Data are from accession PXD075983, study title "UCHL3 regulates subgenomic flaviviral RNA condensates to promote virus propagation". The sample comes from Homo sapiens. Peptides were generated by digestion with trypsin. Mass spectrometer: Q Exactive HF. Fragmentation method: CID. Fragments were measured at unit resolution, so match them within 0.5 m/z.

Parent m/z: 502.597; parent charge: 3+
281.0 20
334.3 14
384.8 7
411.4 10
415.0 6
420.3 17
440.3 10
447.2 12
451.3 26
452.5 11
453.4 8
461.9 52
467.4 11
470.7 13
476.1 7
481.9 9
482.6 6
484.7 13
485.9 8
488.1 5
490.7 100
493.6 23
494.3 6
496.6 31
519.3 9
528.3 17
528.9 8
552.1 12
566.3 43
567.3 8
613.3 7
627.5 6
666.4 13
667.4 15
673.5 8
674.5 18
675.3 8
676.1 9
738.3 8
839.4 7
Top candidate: IHETQETTDK(+304.21) (prob. 60%); else none of these (prob. 40%)
Observed mass: 1504.769 Da
Fragment annotation: 334.3 -> y3 2+, 384.8 -> y4 2+, 411.4 -> b7-H2O 2+, 420.3 -> b7 2+, 440.3 -> y5-H2O 2+, 451.3 -> y1, 461.9 -> b8-H2O 2+, 470.7 -> b8 2+, 496.6 -> precursor-H2O 3+, 519.3 -> b9-H2O 2+, 528.3 -> b9 2+, 566.3 -> y2, 567.3 -> y2 iso1, 667.4 -> y3, 738.3 -> b6, 839.4 -> b7